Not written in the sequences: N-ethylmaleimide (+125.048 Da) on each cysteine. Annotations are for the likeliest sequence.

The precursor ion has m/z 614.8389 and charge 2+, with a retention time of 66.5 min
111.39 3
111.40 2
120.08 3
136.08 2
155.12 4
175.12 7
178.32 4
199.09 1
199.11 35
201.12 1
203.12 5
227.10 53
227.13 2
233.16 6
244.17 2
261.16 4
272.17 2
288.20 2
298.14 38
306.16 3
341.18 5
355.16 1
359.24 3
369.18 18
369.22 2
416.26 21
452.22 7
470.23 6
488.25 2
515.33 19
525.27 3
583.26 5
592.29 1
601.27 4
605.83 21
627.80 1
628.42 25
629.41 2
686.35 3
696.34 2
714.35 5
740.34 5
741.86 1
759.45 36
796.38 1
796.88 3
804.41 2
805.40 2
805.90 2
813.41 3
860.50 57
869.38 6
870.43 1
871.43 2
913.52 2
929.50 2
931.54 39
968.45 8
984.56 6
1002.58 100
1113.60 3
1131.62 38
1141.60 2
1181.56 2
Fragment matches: 175.12 is y1 +R, 288.20 is y2 +L, 359.24 is y3 +A, 416.26 is y4 +G, 515.33 is y5 +V, 628.42 is y6 +L, 759.45 is y7 +M, 860.50 is y8 +T, 931.54 is y9 +A, 1002.58 is y10 +A, 1131.62 is y11 +E, 227.10 is b2 +PE, 298.14 is b3 +A, 369.18 is b4 +A, 470.23 is b5 +T, 601.27 is b6 +M, 714.35 is b7 +L, 813.41 is b8 +V, 913.52 is y9-H2O, 984.56 is y10-H2O, 1113.60 is y11-H2O, 452.22 is b5-H2O, 583.26 is b6-H2O, 696.34 is b7-H2O, 199.11 is a2, 341.18 is a4, 686.35 is a7, 605.83 is precursor-H2O^2
Suggested sequence: PEAATMLVGALR
Match probability: 0.99
Theoretical neutral mass: 1227.6645 Da
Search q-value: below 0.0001

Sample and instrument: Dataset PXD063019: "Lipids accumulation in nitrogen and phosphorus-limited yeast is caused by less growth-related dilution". The study covers Yarrowia lipolytica and Rhodotorula toruloides. Cryomilled cells lysed in SDS, reduced, NEM-alkylated, methanol-chloroform precipitated, UPS2 spiked, LysC/trypsin digested, medium-pH reverse-phase fractionated into 24 fractions; label-free DDA on nLC-1200 with Orbitrap Fusion Lumos, 90-min gradient. Sample conditions: strain: IFO0880; material: cells; method: label-free data-dependent acquisition, Orbitrap Fusion Lumos. Proteolytic enzyme: trypsin. How were the ions fragmented? By HCD.